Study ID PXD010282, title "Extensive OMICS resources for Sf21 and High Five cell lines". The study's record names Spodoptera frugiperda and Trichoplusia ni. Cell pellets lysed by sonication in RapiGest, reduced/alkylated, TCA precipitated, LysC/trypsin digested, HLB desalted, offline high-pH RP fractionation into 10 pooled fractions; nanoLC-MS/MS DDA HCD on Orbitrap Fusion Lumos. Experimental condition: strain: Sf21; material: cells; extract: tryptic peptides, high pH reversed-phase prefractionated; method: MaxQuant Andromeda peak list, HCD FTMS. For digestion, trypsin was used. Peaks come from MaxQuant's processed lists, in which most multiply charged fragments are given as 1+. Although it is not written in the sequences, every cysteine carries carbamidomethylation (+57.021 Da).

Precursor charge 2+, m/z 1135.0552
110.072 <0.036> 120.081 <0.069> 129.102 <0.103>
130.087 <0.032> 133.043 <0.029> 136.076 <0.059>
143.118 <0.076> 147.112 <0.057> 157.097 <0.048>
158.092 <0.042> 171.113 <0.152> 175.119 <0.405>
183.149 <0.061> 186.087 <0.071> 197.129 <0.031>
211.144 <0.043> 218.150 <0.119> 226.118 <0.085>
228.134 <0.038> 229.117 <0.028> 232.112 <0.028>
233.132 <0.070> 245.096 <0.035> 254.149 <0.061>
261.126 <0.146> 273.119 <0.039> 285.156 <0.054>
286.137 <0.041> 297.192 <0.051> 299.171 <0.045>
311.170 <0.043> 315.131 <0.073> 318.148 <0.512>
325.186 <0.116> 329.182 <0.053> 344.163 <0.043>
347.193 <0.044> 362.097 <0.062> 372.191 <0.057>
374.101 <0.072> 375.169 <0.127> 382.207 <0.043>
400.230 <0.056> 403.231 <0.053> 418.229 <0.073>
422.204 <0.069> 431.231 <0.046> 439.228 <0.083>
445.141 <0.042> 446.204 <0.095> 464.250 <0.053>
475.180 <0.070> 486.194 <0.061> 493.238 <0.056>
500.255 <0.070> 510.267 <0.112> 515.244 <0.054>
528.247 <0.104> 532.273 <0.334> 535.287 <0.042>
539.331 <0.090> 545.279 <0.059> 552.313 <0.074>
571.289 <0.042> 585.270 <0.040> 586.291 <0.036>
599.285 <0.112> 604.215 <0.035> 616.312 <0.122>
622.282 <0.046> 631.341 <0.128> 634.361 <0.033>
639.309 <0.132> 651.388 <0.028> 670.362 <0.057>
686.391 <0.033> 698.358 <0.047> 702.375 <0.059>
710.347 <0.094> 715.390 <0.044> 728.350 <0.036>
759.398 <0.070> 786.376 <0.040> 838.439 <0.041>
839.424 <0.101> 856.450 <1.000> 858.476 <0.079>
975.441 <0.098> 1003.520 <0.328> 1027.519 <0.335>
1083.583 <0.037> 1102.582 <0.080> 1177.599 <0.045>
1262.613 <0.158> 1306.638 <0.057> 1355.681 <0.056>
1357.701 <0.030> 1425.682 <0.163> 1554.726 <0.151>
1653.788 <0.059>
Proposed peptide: GIM[+15.9949]LNAVEYCVFPGAVNAEAK (prob. 99%)
Calculated monoisotopic mass: 2268.0919 Da; Precursor error: +1.7 ppm; Explained intensity: 65%
Peak assignments:
m/z 120.08: immonium F
m/z 129.10: y1-H2O
m/z 130.09: y1-NH3
m/z 133.04: immonium C(cam)
m/z 136.08: immonium Y
m/z 143.12: a2
m/z 147.11: y1
m/z 158.09: int NA-CO
m/z 171.11: b2
m/z 186.09: int NA
m/z 218.15: y2
m/z 226.12: int PGA
m/z 228.13: int LN
m/z 229.12: int VE
m/z 233.13: int IM[+15.9949]-CO
m/z 254.15: b3-CH4SO
m/z 261.13: int IM[+15.9949]
m/z 285.16: int NAV
m/z 299.17: int LNA
m/z 315.13: int NAE
m/z 318.15: b3
m/z 325.19: int PGAV
m/z 329.18: y3-H2O
m/z 347.19: y3
m/z 375.17: int M[+15.9949]LN
m/z 418.23: y4
m/z 431.23: b4
m/z 439.23: int PGAVN
m/z 446.20: int M[+15.9949]LNA
m/z 510.27: int PGAVNA
m/z 515.24: y5-NH3
m/z 528.25: b5-NH3
m/z 532.27: y5
m/z 545.28: b5
m/z 552.31: b6-CH4SO
m/z 599.29: b6-NH3
m/z 616.31: b6
m/z 631.34: y6
m/z 698.36: b7-NH3
m/z 702.38: y7
m/z 759.40: y8
m/z 838.44: y9-H2O
m/z 839.42: y9-NH3
m/z 856.45: y9
m/z 1003.52: y10
m/z 1102.58: y11
m/z 1262.61: y12
m/z 1425.68: y13
m/z 1554.73: y14
m/z 1653.79: y15